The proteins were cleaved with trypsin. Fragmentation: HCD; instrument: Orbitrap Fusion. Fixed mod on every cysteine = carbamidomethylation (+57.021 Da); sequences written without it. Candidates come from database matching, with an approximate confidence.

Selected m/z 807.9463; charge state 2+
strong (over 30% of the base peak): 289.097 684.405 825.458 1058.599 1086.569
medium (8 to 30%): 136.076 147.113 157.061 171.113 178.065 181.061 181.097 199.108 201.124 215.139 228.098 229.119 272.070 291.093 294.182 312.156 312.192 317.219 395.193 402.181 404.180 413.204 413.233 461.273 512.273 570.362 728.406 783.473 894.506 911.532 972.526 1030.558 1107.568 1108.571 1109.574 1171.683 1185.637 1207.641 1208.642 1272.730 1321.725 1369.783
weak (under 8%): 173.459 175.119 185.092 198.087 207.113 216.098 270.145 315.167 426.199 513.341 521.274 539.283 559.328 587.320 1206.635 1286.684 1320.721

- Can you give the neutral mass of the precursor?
  1613.878 Da, where the mass equals 2 times (m/z − 1.00728).

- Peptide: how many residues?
  Residue count: 16.

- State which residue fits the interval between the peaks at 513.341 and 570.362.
  Measured gap 57.021 versus residue mass 57.021: a match to glycine (G).

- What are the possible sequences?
  1. SSAPTLFQVNGPVGLK (confidence 99%)

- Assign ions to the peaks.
  y1 147.113; b2-H2O 157.061; b3-H2O 228.098; internal-APT 270.145; internal-PTL-H2O 294.182; internal-PTL 312.192; y3 317.219; b5-H2O 426.199; y5 513.341; b6-H2O 539.283; y6 570.362; internal-PTLFQ 587.320; y7 684.405; y8 783.473; y9-NH3 894.506; y9 911.532; y10 1058.599; y11 1171.683; y12 1272.730; y13 1369.783
Looks chimeric with: DITTVNFPPALASGGR (2+), giving y1 175.119; b2 229.119; y8 728.406; y9 825.458; y10 972.526; y11 1086.569; y12 1185.637; y13 1286.684